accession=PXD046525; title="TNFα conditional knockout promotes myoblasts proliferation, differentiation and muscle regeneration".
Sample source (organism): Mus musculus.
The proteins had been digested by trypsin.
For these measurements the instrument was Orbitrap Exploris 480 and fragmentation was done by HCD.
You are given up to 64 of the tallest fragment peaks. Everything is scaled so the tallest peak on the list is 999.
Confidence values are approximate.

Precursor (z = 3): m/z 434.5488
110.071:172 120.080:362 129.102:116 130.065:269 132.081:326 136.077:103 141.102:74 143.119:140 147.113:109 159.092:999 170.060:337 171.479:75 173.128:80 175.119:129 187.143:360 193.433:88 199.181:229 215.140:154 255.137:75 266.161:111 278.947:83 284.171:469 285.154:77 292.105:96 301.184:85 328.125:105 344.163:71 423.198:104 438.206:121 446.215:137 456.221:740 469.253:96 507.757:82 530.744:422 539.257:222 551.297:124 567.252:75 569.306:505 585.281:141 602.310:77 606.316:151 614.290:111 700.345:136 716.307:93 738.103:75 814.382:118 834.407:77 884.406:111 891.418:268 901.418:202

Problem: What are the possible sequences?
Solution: WTLSNMLGDHK
Estimated confidence: near certain, 99%

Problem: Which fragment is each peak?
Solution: y1 = 147.11, y2 = 284.17, y4 = 456.22, y5 = 569.31, y5^2 = 285.15, y6 = 700.35, y7 = 814.38, y8 = 901.42, y9^2 = 507.76, y1-H2O = 129.10, y2-H2O = 266.16, y4-H2O = 438.21, y5-H2O = 551.30, y8-NH3 = 884.41, b6-NH3 = 716.31, int. TL-CO = 187.14, int. TL = 215.14, int. LGDH = 423.20, imm. H = 110.07, imm. W = 159.09